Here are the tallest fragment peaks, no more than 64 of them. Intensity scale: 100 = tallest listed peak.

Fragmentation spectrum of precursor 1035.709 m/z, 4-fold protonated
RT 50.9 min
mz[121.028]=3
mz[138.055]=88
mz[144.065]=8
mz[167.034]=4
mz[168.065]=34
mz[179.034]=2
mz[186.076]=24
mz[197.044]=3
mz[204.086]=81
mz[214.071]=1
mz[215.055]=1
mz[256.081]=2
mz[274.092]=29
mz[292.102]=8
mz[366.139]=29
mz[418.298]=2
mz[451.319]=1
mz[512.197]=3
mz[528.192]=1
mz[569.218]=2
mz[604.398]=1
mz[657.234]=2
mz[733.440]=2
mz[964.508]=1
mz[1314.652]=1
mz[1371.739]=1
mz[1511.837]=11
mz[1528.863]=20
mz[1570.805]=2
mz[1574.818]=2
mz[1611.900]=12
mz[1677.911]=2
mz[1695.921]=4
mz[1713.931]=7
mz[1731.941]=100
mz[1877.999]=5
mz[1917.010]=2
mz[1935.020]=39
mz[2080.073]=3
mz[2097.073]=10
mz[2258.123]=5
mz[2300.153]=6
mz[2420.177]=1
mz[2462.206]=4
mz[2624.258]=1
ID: [+304.2071]-LSVEC[+57.0215]ANK[+304.2071] with an N-glycan of about 2611 Da, composition not settled, 0.90
Neutral mass: 4138.807 Da
Annotated peaks:
HexNAc fragment: 138.055
HexNAc fragment: 144.065
HexNAc-2H2O: 168.065
HexNAc-H2O: 186.076
HexNAc: 204.086
NeuAc-H2O: 274.092
NeuAc: 292.102
HexHexNAc: 366.139
b1: 418.298
y1: 451.319
Hex2HexNAc: 528.192
b3: 604.398
HexHexNAcNeuAc: 657.234
b4: 733.440
b6: 964.508
Y0: 1528.863
Y1: 1731.941
Y2: 1935.020
Y3: 2097.073

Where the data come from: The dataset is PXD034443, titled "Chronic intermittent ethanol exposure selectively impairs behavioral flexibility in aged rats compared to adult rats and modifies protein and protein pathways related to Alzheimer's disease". In terms of species, the sample is from Rattus norvegicus. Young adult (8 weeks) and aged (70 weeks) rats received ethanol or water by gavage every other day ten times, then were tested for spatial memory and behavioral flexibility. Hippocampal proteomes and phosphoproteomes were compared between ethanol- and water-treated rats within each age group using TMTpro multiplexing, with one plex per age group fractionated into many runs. Digestion enzyme: trypsin. Source instrument: Q Exactive HF.